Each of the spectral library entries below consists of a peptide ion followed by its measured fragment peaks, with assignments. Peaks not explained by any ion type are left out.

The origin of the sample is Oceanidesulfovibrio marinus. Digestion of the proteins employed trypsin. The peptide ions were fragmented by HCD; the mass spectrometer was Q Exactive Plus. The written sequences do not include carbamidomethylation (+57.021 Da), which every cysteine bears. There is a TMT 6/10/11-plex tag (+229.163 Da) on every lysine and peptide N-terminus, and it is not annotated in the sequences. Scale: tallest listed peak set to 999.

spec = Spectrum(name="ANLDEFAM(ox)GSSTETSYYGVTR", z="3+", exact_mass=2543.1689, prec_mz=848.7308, mz=[120.081, 772.403, 990.508, 919.472, 946.462, 175.119, 595.318, 643.361, 432.256, 845.415, 205.064, 276.166, 1075.505, 1176.552, 1263.584, 230.170, 758.383, 1407.638, 136.076, 219.080, 528.333, 1137.545, 891.476, 1350.618, 292.095, 231.097, 375.234, 276.101, 274.085, 827.406, 213.086, 102.055], int=[999, 899, 622, 511, 446, 361, 340, 321, 317, 307, 270, 267, 241, 235, 216, 187, 186, 163, 146, 140, 106, 103, 83, 82, 72, 72, 67, 67, 61, 58, 56, 56], ann=["Imm-F", "b5", "b7", "b6", "y8", "y1", "y5", "b4", "y4", "y7", "int(M(ox)G)", "y2", "y9", "y10", "y11", "tag ion", "y6", "y13", "Imm-Y", "int(AM(ox))", "b3", "b8", "a6", "y12", "int(M(ox)GS)", "int(TE)", "y3", "int(AM(ox)G)", "int(M(ox)GS-H2O)", "y7-H2O", "int(TE-H2O)", "Imm-E"])
Posterior probability: 99%

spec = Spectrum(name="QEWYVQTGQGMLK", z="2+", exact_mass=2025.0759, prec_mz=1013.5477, mz=[487.270, 376.275, 230.170, 358.228, 836.412, 673.349, 1005.036, 935.481, 963.548, 1091.606, 862.500, 677.420, 489.359, 1063.540, 1190.675, 1353.737, 1004.540, 1539.818, 330.233, 1164.586, 459.275, 645.354, 1668.860, 620.400, 1650.817, 808.419, 1074.583, 1537.729, 805.481, 1349.662, 1221.610, 1406.687, 907.488, 1073.600], int=[999, 981, 914, 685, 669, 660, 643, 600, 496, 492, 434, 386, 374, 368, 342, 236, 236, 207, 176, 150, 142, 138, 137, 121, 118, 114, 109, 108, 97, 94, 63, 62, 61, 39], ann=["b2", "y1", "tag ion", "b1", "b4", "b3", "precursor-NH3(2+)", "b5", "y7", "y8", "y6", "y4", "y2", "b6", "y9", "y10", "precursor-H2O(2+)", "y11", "a1", "b7", "a2", "a3", "y12", "y3", "b12", "a4", "y8-NH3", "b11", "y5", "b9", "b8", "b10", "a5", "y8-H2O"])
Posterior probability: 99%

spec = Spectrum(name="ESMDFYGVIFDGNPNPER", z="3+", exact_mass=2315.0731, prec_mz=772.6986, mz=[1059.464, 136.075, 120.081, 612.309, 1158.539, 1045.468, 839.379, 783.373, 692.311, 898.400, 401.213, 175.119, 230.170, 1002.442, 1130.539, 726.352, 384.187, 212.103, 263.102, 227.102, 595.283, 1271.618, 359.212, 376.185, 434.165, 1028.448], int=[999, 898, 748, 712, 686, 686, 549, 541, 438, 401, 230, 188, 170, 163, 101, 92, 90, 87, 79, 75, 65, 65, 65, 55, 54, 53], ann=["b7", "Imm-Y", "Imm-F", "y5", "b8", "y9", "b5", "y7", "b4", "y8", "y3", "y1", "tag ion", "b6", "a8", "y6", "y3-NH3", "int(NP)", "int(DF)", "int(PE)", "y5-NH3", "b9", "b1", "int(IFD)", "int(FDGN)", "y9-NH3"])
Posterior probability: 99%